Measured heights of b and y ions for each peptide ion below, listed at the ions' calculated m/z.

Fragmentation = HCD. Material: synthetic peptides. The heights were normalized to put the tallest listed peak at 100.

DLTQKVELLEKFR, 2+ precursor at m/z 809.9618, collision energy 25
175.119 59 (y1); 229.118 31 (b2); 322.187 27 (y2); 330.166 19 (b3); 450.282 25 (y3)
579.325 36 (y4); 581.353 16 (y9^2); 645.382 32 (y10^2); 685.388 55 (b6); 692.409 29 (y5)
695.906 92 (y11^2); 752.448 85 (y12^2); 805.493 34 (y6); 814.430 19 (b7); 927.515 22 (b8)
934.536 86 (y7); 1033.604 100 (y8); 1161.699 42 (y9)

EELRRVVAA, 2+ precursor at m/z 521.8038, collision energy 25
161.092 10 (y2); 259.092 1 (b2); 260.160 1 (y3); 342.693 3 (b5^2); 392.761 100 (y7^2)
441.761 7 (b7^2); 457.283 38 (y8^2); 477.280 15 (b8^2)

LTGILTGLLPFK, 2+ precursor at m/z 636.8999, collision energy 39
147.113 28 (y1); 215.139 27 (b2); 272.160 37 (b3); 294.181 17 (y2); 385.245 18 (b4)
391.234 100 (y3); 498.329 5 (b5); 504.318 18 (y4); 674.424 11 (y6); 775.471 18 (y7)
888.555 16 (y8); 1058.661 7 (y10)

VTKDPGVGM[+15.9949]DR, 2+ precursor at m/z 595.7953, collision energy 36
175.119 23 (y1); 201.123 7 (b2); 374.176 29 (y7^2); 444.245 22 (b4); 494.203 6 (y4)
495.737 7 (y9^2); 650.293 7 (y6); 747.345 100 (y7); 862.372 16 (y8)

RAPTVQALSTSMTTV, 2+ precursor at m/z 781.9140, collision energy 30
219.134 72 (y2); 228.146 10 (b2); 320.182 21 (y3); 362.709 29 (b7^2); 419.251 51 (b8^2)
426.246 9 (b4); 462.767 39 (b9^2); 525.314 31 (b5); 556.807 8 (b11^2); 653.373 39 (b6)
672.851 21 (b13^2); 724.410 43 (b7); 837.494 100 (b8); 924.526 37 (b9); 1025.574 36 (b10)
1112.606 46 (b11); 1243.646 71 (b12); 1344.694 32 (b13)

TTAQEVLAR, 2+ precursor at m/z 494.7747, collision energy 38
175.119 14 (y1); 203.103 22 (b2); 246.156 14 (y2); 274.140 1 (b3); 359.240 22 (y3)
402.198 2 (b4); 458.309 43 (y4); 587.351 62 (y5); 715.410 53 (y6); 786.447 100 (y7)
887.495 9 (y8)

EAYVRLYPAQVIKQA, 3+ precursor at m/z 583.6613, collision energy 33
201.087 56 (b2); 218.114 53 (y2); 279.684 6 (y5^2); 346.208 100 (y3); 364.150 5 (b3)
427.758 33 (y8^2); 448.237 9 (b7^2); 459.293 58 (y4); 496.764 15 (b8^2); 558.361 48 (y5)
619.320 20 (b5); 686.420 49 (y6); 693.417 8 (y12^2); 702.388 7 (b12^2); 732.404 31 (b6)
757.457 25 (y7); 766.435 19 (b13^2); 774.948 18 (y13^2); 810.467 21 (y14^2); 854.509 38 (y8)
895.467 67 (b7); 992.520 8 (b8); 1017.573 16 (y9); 1063.557 28 (b9); 1191.616 12 (b10)

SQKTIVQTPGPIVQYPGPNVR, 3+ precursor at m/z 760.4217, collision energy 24
175.119 6 (y1); 216.098 2 (b2); 320.182 18 (y6^2); 401.714 5 (y7^2); 485.283 3 (y4)
520.790 3 (b10^2); 542.305 5 (y5); 558.325 5 (b5); 569.317 5 (b11^2); 620.346 8 (y11^2)
625.859 9 (b12^2); 639.357 100 (y6); 675.393 8 (b13^2); 697.383 31 (y13^2); 747.907 11 (y14^2)
785.452 10 (b7); 802.421 27 (y7); 811.936 6 (y15^2); 820.954 16 (b15^2); 886.499 19 (b8)
930.479 32 (y8); 1029.548 16 (y9); 1040.573 8 (b10)

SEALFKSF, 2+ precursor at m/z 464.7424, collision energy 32
166.086 41 (y1); 217.082 100 (b2); 253.118 7 (y2); 288.119 31 (b3); 321.186 5 (y5^2)
381.213 36 (y3); 528.282 28 (y4); 641.366 7 (y5); 712.403 28 (y6)

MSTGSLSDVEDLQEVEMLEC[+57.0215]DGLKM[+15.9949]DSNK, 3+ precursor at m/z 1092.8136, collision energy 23
147.113 6 (y1); 219.080 16 (b2); 261.156 6 (y2); 320.127 5 (b3); 348.188 23 (y3)
377.149 9 (b4); 454.729 10 (y8^2); 463.215 8 (y4); 464.181 13 (b5); 577.265 20 (b6)
592.258 5 (y10^2); 610.250 12 (y5); 656.779 6 (y11^2); 664.297 8 (b7); 738.345 9 (y6)
779.324 19 (b8); 843.363 14 (y14^2); 878.392 13 (b9); 908.451 22 (y8); 957.418 12 (y16^2)
1021.447 21 (y17^2); 1023.478 5 (y9); 1077.989 21 (y18^2); 1135.503 31 (y19^2); 1183.508 17 (y10)
1200.024 49 (y20^2); 1249.558 26 (y21^2); 1307.072 31 (y22^2); 1312.551 14 (y11); 1350.588 99 (y23^2)
1363.605 7 (b13); 1407.130 22 (y24^2); 1407.613 100 (b25^2); 1450.646 11 (y25^2); 1479.157 13 (y26^2)
1556.675 11 (y13); 1573.197 5 (y28^2); 1685.718 7 (y14)

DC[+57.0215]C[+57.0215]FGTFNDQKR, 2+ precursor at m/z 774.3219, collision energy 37
175.119 45 (y1); 276.065 56 (b2); 303.214 11 (y2); 404.209 2 (y6^2); 431.272 61 (y3)
436.096 23 (b3); 454.733 2 (y7^2); 483.244 3 (y8^2); 546.299 12 (y4); 556.778 3 (y9^2)
636.793 2 (y10^2); 640.185 1 (b5); 660.342 24 (y5); 716.808 1 (y11^2); 741.233 1 (b6)
807.411 33 (y6); 908.458 25 (y7); 965.480 100 (y8); 1112.548 46 (y9); 1272.579 22 (y10)

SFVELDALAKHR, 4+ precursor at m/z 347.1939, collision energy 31
175.119 50 (y1); 220.640 5 (y3^2); 235.108 86 (b2); 256.159 25 (y4^2); 312.178 41 (y2)
312.701 33 (y5^2); 334.176 30 (b3); 348.219 31 (y6^2); 405.733 29 (y7^2); 440.273 43 (y3)
463.219 11 (b4); 511.310 100 (y4); 624.394 19 (y5); 810.458 7 (y7)